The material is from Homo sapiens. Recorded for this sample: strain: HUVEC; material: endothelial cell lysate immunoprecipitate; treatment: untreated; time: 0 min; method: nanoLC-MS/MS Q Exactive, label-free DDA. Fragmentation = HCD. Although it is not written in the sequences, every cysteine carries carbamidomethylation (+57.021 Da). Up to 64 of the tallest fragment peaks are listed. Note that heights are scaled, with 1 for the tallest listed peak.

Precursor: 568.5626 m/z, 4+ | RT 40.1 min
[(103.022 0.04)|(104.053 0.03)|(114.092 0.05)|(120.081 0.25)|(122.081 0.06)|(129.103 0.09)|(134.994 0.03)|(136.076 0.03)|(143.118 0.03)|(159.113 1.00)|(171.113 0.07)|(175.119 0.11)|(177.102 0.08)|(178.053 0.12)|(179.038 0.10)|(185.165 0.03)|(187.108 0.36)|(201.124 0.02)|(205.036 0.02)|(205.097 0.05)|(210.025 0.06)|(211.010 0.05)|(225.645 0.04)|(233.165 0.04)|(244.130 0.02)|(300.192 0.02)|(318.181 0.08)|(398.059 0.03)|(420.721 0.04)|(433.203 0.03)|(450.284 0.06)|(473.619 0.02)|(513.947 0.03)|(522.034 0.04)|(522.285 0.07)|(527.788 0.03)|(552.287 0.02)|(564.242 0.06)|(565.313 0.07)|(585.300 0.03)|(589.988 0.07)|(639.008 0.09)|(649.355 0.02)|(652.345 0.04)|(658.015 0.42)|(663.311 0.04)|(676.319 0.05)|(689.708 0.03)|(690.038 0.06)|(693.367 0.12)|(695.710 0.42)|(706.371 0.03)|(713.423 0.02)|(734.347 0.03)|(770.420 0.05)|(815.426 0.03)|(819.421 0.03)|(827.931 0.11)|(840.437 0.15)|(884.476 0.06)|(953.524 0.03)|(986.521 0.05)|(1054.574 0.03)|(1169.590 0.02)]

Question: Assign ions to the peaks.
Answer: 175.119 y1 | 450.284 y3 | 225.645 y3 2+ | 565.313 y4 | 693.367 y5 | 840.437 y6 | 420.721 y6 2+ | 953.524 y7 | 1054.574 y8 | 527.788 y8 2+ | 1169.590 y9 | 585.300 y9 2+ | 649.355 y10 2+ | 706.371 y11 2+ | 770.420 y12 2+ | 513.947 y12 3+ | 827.931 y13 2+ | 552.287 y13 3+ | 884.476 y14 2+ | 589.988 y14 3+ | 639.008 y15 3+ | 986.521 y16 2+ | 658.015 y16 3+ | 695.710 y17 3+ | 522.034 y17 4+ | 187.108 b2 | 300.192 b3 | 819.421 y13-NH3 2+ | 159.113 a2 | 143.118 internal IG-CO | 171.113 internal IG | 177.102 internal GF-CO | 205.097 internal GF | 244.130 internal DK | 318.181 internal IGF | 120.081 imm F | 522.285 y17 4+ isotope

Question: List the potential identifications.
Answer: SVIGFIDKNKDTLFQDFKR
Reliability: firm